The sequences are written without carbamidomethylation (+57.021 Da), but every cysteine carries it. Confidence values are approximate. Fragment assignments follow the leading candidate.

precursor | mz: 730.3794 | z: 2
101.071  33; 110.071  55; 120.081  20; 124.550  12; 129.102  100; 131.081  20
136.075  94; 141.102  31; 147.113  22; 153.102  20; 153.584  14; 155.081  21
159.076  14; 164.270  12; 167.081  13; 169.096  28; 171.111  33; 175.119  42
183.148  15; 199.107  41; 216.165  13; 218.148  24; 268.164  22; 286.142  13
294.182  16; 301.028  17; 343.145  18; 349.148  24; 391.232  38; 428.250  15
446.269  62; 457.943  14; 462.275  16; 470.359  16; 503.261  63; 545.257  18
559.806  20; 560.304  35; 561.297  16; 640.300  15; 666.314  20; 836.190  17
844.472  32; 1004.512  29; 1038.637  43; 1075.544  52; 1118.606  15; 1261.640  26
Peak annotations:
a2+	171.11
y1+	175.12
b2+	199.11
b3+	286.14
y4+	446.27
y5+	561.30
y8+	844.47
y9+	1004.51
y10+	1075.54
y12+	1261.64
Best candidate: TPSVACGILDGITR, 0.99
Modifications: only the fixed ones | Chemical formula: C61H106N18O21S | Mass error: -4.0 ppm | Backbone bonds with an ion: 8 of 13 | Neutral mass: 1458.744 Da | Stretches of unproven order: T1-P2, G7-L9, G11-T13

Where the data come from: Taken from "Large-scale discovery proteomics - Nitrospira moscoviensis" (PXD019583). The biological material was derived from Nitrospira moscoviensis. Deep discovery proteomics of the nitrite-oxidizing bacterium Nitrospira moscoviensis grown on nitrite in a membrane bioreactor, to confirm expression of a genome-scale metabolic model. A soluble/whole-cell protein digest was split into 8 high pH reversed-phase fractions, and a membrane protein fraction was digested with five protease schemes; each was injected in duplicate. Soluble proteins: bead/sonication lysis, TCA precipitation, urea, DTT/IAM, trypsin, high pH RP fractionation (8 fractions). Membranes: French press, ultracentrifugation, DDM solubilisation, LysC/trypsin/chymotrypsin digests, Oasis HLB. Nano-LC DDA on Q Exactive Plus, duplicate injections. The sample: run type: fraction series; strain: M-1; genome: NZ_CP011801.1; material: cells; medium: NOB mineral salts medium with nitrite; setting: membrane bioreactor, steady state; extract: soluble protein fraction, high pH reversed-phase fractionated; fraction: high pH fraction 8. Cleavage enzyme: trypsin.